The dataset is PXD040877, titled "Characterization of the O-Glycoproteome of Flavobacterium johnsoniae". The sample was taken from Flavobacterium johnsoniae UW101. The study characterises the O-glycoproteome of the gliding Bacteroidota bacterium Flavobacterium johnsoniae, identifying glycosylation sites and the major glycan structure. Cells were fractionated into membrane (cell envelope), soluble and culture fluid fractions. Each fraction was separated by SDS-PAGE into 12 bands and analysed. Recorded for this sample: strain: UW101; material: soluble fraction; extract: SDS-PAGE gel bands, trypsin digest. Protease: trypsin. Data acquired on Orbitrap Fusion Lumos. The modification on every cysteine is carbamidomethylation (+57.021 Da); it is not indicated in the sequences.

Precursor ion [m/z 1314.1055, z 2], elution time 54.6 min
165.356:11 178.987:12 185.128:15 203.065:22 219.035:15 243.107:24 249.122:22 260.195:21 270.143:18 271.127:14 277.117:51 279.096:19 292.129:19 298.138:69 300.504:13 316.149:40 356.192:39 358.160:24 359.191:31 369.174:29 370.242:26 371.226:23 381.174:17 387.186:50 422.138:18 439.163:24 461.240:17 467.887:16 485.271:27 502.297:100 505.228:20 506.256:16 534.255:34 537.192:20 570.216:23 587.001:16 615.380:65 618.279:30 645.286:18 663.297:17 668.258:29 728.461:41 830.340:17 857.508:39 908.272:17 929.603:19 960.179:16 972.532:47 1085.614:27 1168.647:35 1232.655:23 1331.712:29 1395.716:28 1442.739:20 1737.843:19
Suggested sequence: N(deam)SLAFEYDYQYM(ox)IDEIINQIK [0.98]
Elemental formula: C119H175N25O40S
Calculated monoisotopic mass: 2626.2149 Da
Precursor mass error: -7.0 ppm
Explained intensity: 76%
Cleavages seen: 14 of 20
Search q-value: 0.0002
From protein: Orn/DAP/Arg decarboxylase 2 (Fjoh_2811, A5FG36)
Assigned peaks:
165.356 11 unknown
178.987 12 unknown
185.128 15 int(LA)
203.065 22 b2
219.035 15 unknown
243.107 24 int(NQ)
249.122 22 int(FE-CO)
260.195 21 y2
270.143 18 unknown
271.127 14 unknown
277.117 51 int(FE)
279.096 19 int(YD)
292.129 19 int(YQ)
298.138 69 b3-H2O
300.504 13 unknown
316.149 40 b3
356.192 39 int(INQ)
358.160 24 int(IDE)
359.191 31 a4
369.174 29 b4-H2O
370.242 26 y3-H2O
371.226 23 y3-NH3
381.174 17 unknown
387.186 50 b4
422.138 18 unknown
439.163 24 int(QYM(ox))
461.240 17 int(LAFE)
467.887 16 unknown
485.271 27 y4-NH3
502.297 100 y4
505.228 20 unknown
506.256 16 a5
534.255 34 b5
537.192 20 unknown
570.216 23 int(YDYQ)
587.001 16 unknown
615.380 65 y5
618.279 30 unknown
645.286 18 b6-H2O
663.297 17 b6
668.258 29 unknown
728.461 41 y6
830.340 17 unknown
857.508 39 y7
908.272 17 unknown
929.603 19 unknown
960.179 16 unknown
972.532 47 y8
1085.614 27 y9
1168.647 35 y10-CH4SO
1232.655 23 y10
1331.712 29 y11-CH4SO
1395.716 28 y11
1442.739 20 unknown
1737.843 19 unknown